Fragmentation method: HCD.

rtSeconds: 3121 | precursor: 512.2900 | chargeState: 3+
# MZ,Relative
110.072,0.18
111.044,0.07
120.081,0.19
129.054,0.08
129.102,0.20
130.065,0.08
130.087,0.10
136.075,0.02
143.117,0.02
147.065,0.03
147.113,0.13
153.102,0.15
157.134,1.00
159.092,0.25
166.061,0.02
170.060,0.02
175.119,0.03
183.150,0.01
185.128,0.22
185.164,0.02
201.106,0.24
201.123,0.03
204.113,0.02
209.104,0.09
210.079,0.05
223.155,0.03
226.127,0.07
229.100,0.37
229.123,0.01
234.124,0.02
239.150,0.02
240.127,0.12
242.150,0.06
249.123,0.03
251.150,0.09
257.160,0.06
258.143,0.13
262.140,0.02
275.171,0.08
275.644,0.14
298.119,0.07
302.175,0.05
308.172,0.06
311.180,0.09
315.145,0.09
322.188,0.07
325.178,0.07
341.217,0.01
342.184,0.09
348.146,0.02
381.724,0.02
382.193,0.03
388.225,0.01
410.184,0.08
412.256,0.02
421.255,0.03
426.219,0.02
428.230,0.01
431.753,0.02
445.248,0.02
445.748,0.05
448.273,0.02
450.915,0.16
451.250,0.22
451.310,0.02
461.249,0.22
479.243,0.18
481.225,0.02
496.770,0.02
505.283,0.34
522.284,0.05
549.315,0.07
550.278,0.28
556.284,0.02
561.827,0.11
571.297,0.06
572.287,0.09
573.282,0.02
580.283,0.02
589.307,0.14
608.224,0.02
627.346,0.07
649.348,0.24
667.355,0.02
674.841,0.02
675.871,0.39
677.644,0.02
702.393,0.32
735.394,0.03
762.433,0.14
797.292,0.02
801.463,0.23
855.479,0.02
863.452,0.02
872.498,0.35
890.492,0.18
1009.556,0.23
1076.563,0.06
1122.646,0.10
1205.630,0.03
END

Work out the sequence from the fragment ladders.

In neutral form, the 3+ precursor at m/z 512.2900 has a mass of 1533.848 Da.

Reading the y ions from the C-terminus, with water plus a proton (19.018) as the start:
y1 147.113: +128.095 = K
y2 275.171: +128.058 = Q
y3 461.249: +186.078 = W
y4 589.307: +128.058 = Q
y5 702.393: +113.086 = L/I
y6 801.463: +99.070 = V
y7 872.498: +71.035 = A
y8 1009.556: +137.058 = H
y9 1122.646: +113.090 = L/I
The whole peptide (MH+) lies 412.21 above the last y ion, matching an unresolved gap

Partial sequence: [412.21 Da]LHAVLQWQK. L stands for leucine or isoleucine, which have the same mass.

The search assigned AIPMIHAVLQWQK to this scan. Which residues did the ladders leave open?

- AIPM: calculated 412.214, observed 412.21
The peptide's calculated mass is 1533.849 Da.

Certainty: almost certain, 99%
What each peak is: 157.134 is a2, 675.871 is y11++, 229.100 is int PM, 872.498 is y7, 505.283 is y8++, 702.393 is y5, 550.278 is int PMIHA, 159.092 is imm W, 649.348 is int PMIHAV, 201.106 is int PM-CO, 801.463 is y6, 1009.556 is y8, 461.249 is y3, 185.128 is b2, 451.250 is y11+++ isotope, 129.102 is y1-H2O, 479.243 is int PMIH, 110.072 is imm H, 450.915 is y11+++, 589.307 is y4, 147.113 is y1, 258.143 is y2-NH3, 561.827 is y9++, 1122.646 is y9, 130.087 is y1-NH3, 315.145 is int QW, 251.150 is int IH, 572.287 is y4-NH3, 342.184 is int IPM, 209.104 is int HA, 275.171 is y2, 322.188 is int IHA, 627.346 is y10++, 571.297 is y4-H2O, 308.172 is int HAV, 242.150 is int LQ, 257.160 is y2-H2O, 421.255 is int IHAV, 382.193 is int MIH, 223.155 is int IH-CO, 496.770 is y8-NH3++, 855.479 is y7-NH3, 556.284 is int LQWQ, 667.355 is y11-NH3++, 412.256 is int AVLQ, 341.217 is int VLQ, 428.230 is int LQW